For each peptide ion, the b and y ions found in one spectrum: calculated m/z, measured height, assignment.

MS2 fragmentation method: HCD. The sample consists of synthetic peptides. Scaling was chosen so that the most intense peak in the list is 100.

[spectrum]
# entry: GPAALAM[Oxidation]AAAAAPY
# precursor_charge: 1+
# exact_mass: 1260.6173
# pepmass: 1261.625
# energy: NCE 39
# m/z (Th),Int.,Ion
155.081,27,b2
226.119,82,b3
279.134,23,y2
297.156,100,b4
410.240,48,b5
481.277,56,b6
492.245,6,y5
628.312,8,b7
699.349,8,b8
770.387,7,b9
841.424,3,b10

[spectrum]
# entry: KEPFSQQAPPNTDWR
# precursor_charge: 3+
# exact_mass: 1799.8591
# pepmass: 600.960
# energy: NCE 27
# m/z (Th),Int.,Ion
175.119,2,y1
258.145,2,b2
359.182,6,b6^2+
361.198,17,y2
394.688,3,y6^2+
423.211,15,b7^2+
443.214,100,y7^2+
458.730,13,b8^2+
502.266,7,b4
507.256,3,b9^2+
589.298,7,b5
691.316,2,y5
717.357,8,b6
772.368,2,y13^2+
788.369,34,y6
845.415,15,b7
885.421,83,y7
916.452,35,b8
956.458,9,y8

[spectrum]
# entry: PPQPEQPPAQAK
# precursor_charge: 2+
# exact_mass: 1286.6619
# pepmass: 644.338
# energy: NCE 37
# m/z (Th),Int.,Ion
147.113,20,y1
195.113,10,b2
218.150,26,y2
323.171,34,b3
346.208,7,y3
417.246,6,y4
420.224,5,b4
483.256,17,y9^2+
514.298,15,y5
549.267,19,b5
595.812,4,y11^2+
611.351,100,y6
677.325,85,b6
739.410,4,y7
774.378,4,b7
868.452,4,y8
942.468,24,b9
965.505,54,y9
1070.526,7,b10
1093.564,1,y10
1141.564,3,b11
1190.616,3,y11

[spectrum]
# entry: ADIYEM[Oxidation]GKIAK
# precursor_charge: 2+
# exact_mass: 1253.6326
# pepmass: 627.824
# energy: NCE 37
# m/z (Th),Int.,Ion
147.113,77,y1
187.071,83,b2
218.150,90,y2
300.155,100,b3
331.234,46,y3
332.197,4,y6^2+
396.718,8,y7^2+
459.329,17,y4
463.219,9,b4
478.250,45,y8^2+
516.350,70,y5
534.792,11,y9^2+
592.261,9,b5
663.386,63,y6
792.428,73,y7
796.318,3,b7
924.413,3,b8
955.492,80,y8
1037.497,3,b9
1068.576,6,y9
1108.534,1,b10
1183.603,1,y10

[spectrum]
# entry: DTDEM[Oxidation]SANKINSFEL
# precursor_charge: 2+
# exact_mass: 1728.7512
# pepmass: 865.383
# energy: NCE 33
# m/z (Th),Int.,Ion
132.102,63,y1
217.082,98,b2
261.145,36,y2
332.109,89,b3
408.213,23,y3
461.151,100,b4
504.701,12,b9^2+
608.187,49,b5
609.288,19,y5
661.780,37,b12^2+
695.219,19,b6
766.256,33,b7
850.467,21,y7
880.299,19,b8
964.510,27,y8
1121.478,53,b10

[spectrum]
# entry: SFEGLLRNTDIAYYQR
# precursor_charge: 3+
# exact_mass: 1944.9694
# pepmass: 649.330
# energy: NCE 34
# m/z (Th),Int.,Ion
175.119,25,y1
235.108,34,b2
303.178,8,y2
364.150,3,b3
421.172,5,b4
466.241,21,y3
629.304,36,y4
650.326,11,y10^2+
700.341,45,y5
706.868,21,y11^2+
763.410,8,y12^2+
791.920,81,y13^2+
803.441,4,b7
813.425,36,y6
856.442,100,y14^2+
928.452,8,y7
929.976,3,y15^2+
1018.532,3,b9
1029.500,4,y8
1133.559,21,b10
1143.543,5,y9
1246.643,3,b11